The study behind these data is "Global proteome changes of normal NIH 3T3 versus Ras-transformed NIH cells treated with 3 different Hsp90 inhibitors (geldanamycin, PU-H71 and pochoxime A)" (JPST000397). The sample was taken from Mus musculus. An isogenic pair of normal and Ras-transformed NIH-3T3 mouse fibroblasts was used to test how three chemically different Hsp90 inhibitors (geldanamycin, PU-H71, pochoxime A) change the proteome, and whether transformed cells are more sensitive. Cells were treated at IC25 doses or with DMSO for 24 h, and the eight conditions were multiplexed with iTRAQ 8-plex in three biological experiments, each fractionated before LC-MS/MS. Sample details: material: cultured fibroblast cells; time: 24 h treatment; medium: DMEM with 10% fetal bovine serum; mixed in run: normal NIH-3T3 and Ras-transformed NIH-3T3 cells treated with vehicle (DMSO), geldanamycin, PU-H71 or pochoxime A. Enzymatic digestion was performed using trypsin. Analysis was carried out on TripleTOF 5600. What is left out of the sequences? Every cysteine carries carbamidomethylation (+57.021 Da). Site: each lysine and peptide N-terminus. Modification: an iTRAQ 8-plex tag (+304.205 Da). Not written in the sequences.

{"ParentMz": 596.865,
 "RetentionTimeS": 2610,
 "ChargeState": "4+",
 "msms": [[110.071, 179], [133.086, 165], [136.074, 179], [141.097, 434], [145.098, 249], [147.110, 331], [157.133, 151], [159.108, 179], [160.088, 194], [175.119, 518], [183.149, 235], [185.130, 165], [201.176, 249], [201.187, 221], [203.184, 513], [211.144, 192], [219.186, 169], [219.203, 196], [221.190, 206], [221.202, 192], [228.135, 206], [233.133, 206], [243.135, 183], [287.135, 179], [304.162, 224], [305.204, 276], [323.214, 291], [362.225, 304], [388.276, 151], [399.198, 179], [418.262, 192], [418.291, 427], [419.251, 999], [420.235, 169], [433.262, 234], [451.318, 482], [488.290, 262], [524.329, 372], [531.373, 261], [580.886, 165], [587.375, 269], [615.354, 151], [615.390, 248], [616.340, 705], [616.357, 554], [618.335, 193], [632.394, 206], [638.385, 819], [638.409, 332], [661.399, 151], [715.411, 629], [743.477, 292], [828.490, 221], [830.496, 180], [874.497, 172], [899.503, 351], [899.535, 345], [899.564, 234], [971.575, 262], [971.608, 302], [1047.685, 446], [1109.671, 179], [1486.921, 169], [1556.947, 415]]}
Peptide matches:
1) GGPVKIDPLALVQAIER	very high
Modifications: only the fixed ones
Elemental formula: C94[13C]14H186N28[15N]2O29
Intensity explained: 32%
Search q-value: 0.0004
Source protein: E3 ubiquitin-protein ligase TRIP12 (Trip12, G5E870)
Observed mass: 2383.431 Da
Stretches of unproven order: G1-G2, P3-K5, P8-L9, A14-I15
Fragment annotation: 419.251 (b2); 616.340 (y5); 715.411 (y6); 175.119 (y1); 1047.685 (b5); 1556.947 (b10); 899.535 (y8); 638.409 (b7^2+); 743.477 (b9^2+); 488.290 (y4); 304.162 (y2); 828.490 (y7); 287.135 (y2-NH3); 1109.671 (y10); 580.886 (b6^2+)